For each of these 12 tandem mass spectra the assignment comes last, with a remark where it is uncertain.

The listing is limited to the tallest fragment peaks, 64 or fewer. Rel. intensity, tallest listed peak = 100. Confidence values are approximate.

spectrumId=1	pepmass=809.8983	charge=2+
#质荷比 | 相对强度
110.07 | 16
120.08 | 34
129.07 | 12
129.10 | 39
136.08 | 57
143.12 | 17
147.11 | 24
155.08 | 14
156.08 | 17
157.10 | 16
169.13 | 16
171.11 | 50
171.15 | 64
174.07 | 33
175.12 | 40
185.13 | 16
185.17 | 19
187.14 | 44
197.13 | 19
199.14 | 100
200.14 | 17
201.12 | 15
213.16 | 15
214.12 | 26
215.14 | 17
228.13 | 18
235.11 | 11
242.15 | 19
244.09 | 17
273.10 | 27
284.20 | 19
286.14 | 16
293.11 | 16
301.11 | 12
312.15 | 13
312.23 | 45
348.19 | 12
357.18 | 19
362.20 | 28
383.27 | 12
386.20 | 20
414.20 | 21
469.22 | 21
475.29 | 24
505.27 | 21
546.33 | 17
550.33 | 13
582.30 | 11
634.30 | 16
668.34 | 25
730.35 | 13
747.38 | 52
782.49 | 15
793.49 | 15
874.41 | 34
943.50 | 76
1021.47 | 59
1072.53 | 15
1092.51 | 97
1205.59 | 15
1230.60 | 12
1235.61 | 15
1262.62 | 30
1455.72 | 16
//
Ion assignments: none
Assignment: none found
Measured neutral mass: 1617.782 Da

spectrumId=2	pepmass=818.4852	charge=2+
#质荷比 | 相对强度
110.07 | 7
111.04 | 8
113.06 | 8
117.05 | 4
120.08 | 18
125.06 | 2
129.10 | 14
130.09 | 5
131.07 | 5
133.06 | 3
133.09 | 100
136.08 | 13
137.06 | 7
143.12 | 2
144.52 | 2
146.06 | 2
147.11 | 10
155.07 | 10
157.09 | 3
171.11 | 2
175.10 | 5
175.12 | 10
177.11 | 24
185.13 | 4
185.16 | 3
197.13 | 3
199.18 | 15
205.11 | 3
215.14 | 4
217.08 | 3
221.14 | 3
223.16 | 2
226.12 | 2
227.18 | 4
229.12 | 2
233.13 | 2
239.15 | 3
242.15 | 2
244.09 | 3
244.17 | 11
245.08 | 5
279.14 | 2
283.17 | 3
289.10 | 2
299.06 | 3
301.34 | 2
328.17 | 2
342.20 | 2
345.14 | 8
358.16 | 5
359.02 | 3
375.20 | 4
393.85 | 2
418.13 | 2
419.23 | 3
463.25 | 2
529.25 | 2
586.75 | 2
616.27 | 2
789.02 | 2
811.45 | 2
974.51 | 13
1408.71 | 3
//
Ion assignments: none
Assignment: unidentified
Measured neutral mass: 1634.956 Da

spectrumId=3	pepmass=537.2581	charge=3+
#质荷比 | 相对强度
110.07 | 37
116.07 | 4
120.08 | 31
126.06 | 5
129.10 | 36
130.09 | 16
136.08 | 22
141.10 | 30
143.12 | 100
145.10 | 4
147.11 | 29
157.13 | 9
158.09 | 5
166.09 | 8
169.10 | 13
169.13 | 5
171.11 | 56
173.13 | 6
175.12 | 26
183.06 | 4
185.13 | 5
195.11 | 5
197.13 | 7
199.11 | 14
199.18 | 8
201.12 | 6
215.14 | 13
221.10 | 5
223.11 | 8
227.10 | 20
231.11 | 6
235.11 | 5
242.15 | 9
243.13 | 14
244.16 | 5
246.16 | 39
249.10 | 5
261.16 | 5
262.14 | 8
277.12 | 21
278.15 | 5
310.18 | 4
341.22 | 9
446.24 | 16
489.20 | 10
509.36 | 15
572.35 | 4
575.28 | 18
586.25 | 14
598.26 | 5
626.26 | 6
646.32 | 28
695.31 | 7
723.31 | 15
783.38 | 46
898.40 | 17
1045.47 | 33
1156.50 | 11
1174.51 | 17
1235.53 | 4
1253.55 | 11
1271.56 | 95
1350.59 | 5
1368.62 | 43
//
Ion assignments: none
Assignment: no reliable match
Measured neutral mass: 1608.752 Da

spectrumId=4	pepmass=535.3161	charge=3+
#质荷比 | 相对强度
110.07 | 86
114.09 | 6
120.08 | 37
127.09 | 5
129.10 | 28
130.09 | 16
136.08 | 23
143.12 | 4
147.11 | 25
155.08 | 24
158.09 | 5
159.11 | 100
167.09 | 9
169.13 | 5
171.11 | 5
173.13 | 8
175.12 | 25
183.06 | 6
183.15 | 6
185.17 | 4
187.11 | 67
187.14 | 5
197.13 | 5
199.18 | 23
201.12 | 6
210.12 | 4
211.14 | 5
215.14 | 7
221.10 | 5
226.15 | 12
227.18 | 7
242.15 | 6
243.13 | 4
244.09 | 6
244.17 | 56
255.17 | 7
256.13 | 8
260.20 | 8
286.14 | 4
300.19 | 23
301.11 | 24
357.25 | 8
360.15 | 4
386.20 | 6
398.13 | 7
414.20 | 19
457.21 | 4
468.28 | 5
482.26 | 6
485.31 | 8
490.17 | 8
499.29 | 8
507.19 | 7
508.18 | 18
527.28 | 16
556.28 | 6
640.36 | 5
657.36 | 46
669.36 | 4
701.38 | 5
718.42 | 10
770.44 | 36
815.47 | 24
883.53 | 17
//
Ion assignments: none
Assignment: none found
Measured neutral mass: 1602.926 Da

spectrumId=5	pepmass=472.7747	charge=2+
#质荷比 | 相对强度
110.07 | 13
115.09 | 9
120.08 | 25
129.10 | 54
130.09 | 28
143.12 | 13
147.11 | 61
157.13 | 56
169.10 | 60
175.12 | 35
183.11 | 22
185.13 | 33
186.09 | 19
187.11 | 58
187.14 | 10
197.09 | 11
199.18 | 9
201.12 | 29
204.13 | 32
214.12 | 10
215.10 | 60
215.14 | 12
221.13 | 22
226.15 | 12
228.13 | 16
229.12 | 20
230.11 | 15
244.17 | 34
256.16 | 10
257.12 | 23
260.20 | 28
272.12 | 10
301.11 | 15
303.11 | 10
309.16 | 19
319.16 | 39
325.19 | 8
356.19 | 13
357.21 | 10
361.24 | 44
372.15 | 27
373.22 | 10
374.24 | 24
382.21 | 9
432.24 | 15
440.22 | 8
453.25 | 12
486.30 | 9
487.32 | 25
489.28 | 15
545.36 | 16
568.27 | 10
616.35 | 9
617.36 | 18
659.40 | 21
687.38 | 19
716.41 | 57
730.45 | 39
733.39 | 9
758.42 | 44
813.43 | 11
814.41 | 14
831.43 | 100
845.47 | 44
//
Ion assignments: 129.10 = y1-H2O; 130.09 = y1-NH3; 147.11 = y1; 187.11 = a2; 197.09 = b2-H2O; 215.10 = b2; 257.12 = int(ANA); 260.20 = y2; 301.11 = int(DAN); 361.24 = y3; 372.15 = int(DANA); 545.36 = y5; 659.40 = y6; 730.45 = y7; 845.47 = y8
Assignment: VDANALTIK
How sure: 98%
Also possible: none found
Elemental formula: C41H73N11O14; Calculated mass: 943.5338 Da; Error: +1.1 ppm; Share of listed intensity explained: 34%; Cleavages seen: 7 of 8; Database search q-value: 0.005; Protein match: DNA ligase (LOC118277500, A0A9R0DSC9); Species: Spodoptera frugiperda; Measured neutral mass: 943.535 Da

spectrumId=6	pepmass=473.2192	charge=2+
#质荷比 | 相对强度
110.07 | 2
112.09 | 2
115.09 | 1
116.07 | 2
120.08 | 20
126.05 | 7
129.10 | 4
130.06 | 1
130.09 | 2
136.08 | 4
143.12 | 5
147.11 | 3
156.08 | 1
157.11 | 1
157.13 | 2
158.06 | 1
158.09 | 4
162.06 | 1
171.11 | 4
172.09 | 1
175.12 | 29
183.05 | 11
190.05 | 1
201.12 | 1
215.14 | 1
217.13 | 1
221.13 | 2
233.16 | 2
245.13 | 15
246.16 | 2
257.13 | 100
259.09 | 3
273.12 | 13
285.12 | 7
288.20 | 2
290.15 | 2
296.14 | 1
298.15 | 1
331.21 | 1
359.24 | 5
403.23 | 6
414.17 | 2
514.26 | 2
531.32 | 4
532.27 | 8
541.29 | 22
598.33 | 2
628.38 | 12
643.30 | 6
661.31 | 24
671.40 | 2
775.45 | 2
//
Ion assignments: 112.09 = immonium R-NH3; 136.08 = immonium Y; 157.11 = y1-H2O; 158.09 = y1-NH3; 175.12 = y1; 273.12 = y2-NH3; 290.15 = y2; 403.23 = y3; 414.17 = b3; 514.26 = y4-H2O; 532.27 = y4
Assignment: YSYELDR
How sure: 45%
Also possible: none found
Measured neutral mass: 944.424 Da

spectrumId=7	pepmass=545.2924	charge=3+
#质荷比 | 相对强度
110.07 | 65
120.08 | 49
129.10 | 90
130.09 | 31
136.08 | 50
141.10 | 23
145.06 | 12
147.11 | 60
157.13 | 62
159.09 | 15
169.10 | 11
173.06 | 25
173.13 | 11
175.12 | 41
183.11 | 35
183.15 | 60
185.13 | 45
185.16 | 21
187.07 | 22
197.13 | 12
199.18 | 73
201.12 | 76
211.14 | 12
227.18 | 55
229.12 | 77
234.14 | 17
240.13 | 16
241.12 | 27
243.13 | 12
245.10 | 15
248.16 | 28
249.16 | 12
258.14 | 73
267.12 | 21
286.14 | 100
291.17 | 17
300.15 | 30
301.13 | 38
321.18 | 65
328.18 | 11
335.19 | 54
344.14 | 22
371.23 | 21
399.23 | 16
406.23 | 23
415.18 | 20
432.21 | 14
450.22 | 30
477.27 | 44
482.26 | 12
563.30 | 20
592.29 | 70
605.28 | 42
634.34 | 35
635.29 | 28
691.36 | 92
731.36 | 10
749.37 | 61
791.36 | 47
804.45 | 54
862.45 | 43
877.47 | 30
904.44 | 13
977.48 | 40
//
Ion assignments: none
Assignment: unknown
Measured neutral mass: 1632.855 Da

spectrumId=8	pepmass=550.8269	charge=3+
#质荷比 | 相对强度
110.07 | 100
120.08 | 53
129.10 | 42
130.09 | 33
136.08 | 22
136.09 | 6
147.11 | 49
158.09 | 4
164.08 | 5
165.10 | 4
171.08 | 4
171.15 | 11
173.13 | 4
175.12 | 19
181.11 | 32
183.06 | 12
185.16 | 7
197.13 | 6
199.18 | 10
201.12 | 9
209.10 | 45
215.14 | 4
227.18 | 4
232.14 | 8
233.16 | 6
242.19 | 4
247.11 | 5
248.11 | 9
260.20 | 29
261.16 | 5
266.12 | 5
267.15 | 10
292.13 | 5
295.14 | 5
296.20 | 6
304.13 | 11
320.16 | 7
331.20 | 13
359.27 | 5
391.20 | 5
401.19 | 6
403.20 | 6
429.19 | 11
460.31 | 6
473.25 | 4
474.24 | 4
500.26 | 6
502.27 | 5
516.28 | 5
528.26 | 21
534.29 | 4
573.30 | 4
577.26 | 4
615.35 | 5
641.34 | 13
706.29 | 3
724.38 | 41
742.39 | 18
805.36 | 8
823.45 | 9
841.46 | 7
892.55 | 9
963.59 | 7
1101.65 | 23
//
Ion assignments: none
Assignment: no confident match
Measured neutral mass: 1649.459 Da

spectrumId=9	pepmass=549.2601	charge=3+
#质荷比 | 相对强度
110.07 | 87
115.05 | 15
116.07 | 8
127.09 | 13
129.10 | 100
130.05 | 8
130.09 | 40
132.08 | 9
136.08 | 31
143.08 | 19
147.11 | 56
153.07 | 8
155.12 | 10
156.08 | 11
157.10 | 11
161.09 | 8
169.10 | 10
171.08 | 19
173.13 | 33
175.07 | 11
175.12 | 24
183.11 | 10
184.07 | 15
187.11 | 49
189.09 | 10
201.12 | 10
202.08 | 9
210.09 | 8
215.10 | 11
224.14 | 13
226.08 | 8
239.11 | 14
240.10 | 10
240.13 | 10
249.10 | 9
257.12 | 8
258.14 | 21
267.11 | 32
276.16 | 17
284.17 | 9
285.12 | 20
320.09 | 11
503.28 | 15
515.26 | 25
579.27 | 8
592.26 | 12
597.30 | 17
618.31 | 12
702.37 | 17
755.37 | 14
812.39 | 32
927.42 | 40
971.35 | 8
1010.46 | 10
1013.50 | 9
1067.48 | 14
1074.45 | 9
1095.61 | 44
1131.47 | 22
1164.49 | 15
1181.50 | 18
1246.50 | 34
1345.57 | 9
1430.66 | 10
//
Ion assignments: none
Assignment: no reliable match
Measured neutral mass: 1644.758 Da

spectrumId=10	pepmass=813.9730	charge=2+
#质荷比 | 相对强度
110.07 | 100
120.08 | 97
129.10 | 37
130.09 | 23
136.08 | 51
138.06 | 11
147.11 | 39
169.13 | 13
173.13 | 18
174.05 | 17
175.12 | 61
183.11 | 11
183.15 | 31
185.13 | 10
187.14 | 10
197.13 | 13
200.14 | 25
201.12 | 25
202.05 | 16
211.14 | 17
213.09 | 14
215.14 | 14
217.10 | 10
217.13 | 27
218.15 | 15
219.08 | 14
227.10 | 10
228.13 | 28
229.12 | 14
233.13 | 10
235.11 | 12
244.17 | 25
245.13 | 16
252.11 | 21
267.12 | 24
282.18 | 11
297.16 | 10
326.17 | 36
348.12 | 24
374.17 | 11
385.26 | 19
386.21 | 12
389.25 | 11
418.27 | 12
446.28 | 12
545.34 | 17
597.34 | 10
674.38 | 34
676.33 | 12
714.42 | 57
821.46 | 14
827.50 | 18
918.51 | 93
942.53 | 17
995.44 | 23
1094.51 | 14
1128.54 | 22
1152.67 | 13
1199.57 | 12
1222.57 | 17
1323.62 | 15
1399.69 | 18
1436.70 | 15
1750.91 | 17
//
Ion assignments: none
Assignment: none found
Measured neutral mass: 1625.931 Da

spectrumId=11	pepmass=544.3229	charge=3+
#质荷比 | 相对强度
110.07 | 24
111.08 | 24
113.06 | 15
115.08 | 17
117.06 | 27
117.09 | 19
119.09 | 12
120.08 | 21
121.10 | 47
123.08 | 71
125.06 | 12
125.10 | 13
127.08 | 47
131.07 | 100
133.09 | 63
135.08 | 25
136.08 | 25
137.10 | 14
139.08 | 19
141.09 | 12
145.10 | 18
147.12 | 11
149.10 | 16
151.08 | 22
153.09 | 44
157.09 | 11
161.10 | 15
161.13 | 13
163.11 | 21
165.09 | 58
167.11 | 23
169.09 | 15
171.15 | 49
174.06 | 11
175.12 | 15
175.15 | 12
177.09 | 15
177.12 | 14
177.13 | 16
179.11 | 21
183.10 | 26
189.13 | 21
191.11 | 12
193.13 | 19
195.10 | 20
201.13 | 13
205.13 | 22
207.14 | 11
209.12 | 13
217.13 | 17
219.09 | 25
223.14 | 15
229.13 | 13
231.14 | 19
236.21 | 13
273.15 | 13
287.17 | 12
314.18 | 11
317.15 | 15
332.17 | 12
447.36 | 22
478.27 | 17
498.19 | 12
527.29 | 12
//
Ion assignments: none
Assignment: no confident match
Measured neutral mass: 1629.947 Da

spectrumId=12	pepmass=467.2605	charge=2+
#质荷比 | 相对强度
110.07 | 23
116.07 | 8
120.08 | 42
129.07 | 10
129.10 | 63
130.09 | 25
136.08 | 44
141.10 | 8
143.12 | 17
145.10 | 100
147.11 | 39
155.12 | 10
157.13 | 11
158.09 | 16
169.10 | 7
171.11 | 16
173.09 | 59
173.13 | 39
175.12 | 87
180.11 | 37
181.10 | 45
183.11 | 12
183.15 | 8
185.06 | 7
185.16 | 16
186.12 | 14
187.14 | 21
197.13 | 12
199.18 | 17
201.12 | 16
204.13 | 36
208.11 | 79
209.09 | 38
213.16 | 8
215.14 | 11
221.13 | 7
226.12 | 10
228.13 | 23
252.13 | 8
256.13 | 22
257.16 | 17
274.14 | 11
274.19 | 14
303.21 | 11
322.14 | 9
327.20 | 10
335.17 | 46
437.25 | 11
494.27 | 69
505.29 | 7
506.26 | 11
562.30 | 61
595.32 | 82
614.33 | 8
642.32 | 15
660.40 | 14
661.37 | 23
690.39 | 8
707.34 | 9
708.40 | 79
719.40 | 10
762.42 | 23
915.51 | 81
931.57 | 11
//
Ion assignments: 136.08 = immonium Y; 158.09 = y1-NH3; 175.12 = y1; 208.11 = b2-H2O; 209.09 = b2-NH3; 226.12 = b2; 257.16 = y2-NH3; 274.19 = y2; 322.14 = int(TGY); 437.25 = y3; 494.27 = y4; 595.32 = y5; 642.32 = b6-H2O; 690.39 = y6-H2O; 708.40 = y6
Assignment: QPLTGYVR
How sure: 98%
Also possible: none found
Elemental formula: C42H68N12O12; Calculated mass: 932.5080 Da; Error: -1.6 ppm; Share of listed intensity explained: 34%; Cleavages seen: 6 of 7; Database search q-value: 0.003; Measured neutral mass: 932.506 Da

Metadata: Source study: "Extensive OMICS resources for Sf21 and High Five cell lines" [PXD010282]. Organisms in this study: Spodoptera frugiperda and Trichoplusia ni. Proteolytic enzyme: trypsin. Multiply charged fragments may be listed at their singly charged m/z, since the data were charge-deconvoluted.